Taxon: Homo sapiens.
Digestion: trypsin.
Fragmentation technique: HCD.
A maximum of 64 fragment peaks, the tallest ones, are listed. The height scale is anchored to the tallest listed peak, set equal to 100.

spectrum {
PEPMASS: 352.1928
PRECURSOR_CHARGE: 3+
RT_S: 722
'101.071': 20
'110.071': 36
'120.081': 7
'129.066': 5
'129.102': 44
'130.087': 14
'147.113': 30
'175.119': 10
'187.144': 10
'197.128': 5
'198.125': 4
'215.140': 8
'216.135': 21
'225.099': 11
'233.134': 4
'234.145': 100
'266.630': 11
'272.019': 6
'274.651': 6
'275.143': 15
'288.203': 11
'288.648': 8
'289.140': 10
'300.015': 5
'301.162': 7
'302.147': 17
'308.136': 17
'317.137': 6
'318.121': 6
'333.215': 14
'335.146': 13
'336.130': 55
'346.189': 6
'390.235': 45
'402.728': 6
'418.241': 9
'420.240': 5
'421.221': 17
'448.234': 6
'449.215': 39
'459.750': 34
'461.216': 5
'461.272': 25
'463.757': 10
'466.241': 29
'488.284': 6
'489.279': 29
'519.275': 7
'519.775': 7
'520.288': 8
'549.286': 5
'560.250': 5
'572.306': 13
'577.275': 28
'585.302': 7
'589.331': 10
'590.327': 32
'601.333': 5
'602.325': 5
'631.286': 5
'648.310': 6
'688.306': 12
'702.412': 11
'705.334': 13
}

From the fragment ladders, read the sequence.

From precursor m/z 352.1928 and charge 3+, the neutral mass comes to 1053.557 Da.

y series from the C-terminal end, starting value H2O + H+ (19.018):
y1 147.113: +128.095 = K
y2 234.145: +87.032 = S
y3 333.215: +99.070 = V
y4 390.235: +57.020 = G
y5 461.272: +71.037 = A
y6 589.331: +128.059 = Q
y7 702.412: +113.081 = L/I
Difference between MH+ and the last y ion: 352.15 = an unassigned stretch

From these steps alone: [gap 352.15]LQAGVSK. Any L could be I.

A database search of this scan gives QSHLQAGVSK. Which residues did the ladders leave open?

352.15: QSH, 352.150 by calculation
The whole peptide comes to 1053.557 Da, against 1053.557 measured.

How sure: 99%
Annotation:
* 101.071 = a1
* 110.071 = immonium H
* 129.066 = int AG
* 129.102 = y1-H2O
* 130.087 = y1-NH3
* 147.113 = y1
* 216.135 = y2-H2O
* 225.099 = int SH
* 234.145 = y2
* 288.648 = b5-H2O 2+
* 289.140 = b5-NH3 2+
* 333.215 = y3
* 335.146 = b3-H2O
* 336.130 = b3-NH3
* 346.189 = parent-H2O 3+
* 390.235 = y4
* 420.240 = y8 2+
* 448.234 = b4-H2O
* 449.215 = b4-NH3
* 461.272 = y5
* 463.757 = y9 2+
* 466.241 = b4
* 572.306 = y6-NH3
* 577.275 = b5-NH3
* 589.331 = y6
* 648.310 = b6-NH3
* 702.412 = y7
* 705.334 = b7-NH3